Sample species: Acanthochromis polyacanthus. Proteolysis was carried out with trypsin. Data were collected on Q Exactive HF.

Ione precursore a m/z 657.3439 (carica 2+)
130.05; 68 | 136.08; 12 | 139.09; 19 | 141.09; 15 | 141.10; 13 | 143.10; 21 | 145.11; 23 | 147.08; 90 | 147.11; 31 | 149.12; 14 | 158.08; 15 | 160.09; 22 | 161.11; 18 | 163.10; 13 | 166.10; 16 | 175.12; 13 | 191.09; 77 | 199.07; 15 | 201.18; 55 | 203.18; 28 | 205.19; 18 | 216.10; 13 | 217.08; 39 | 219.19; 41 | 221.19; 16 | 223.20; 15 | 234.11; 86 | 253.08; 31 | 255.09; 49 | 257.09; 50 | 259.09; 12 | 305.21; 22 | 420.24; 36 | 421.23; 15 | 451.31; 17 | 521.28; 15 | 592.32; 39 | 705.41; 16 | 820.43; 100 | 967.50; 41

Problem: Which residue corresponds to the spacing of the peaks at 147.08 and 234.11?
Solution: The observed gap, 87.03, agrees with the residue mass of serine (S), 87.03.

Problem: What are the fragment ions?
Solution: 147.08 y1, 234.11 y2, 420.24 b1, 521.28 b2, 592.32 b3, 705.41 b4, 820.43 b5, 967.50 b6, 130.05 y1-NH3, 216.10 y2-H2O, 217.08 y2-NH3, 305.21 cleaved tag

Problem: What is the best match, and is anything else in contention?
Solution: (itraq8)-DTALDFLSQ
Certainty: 0.99

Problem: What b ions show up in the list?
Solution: b1, b2, b3, b4, b5 and b6.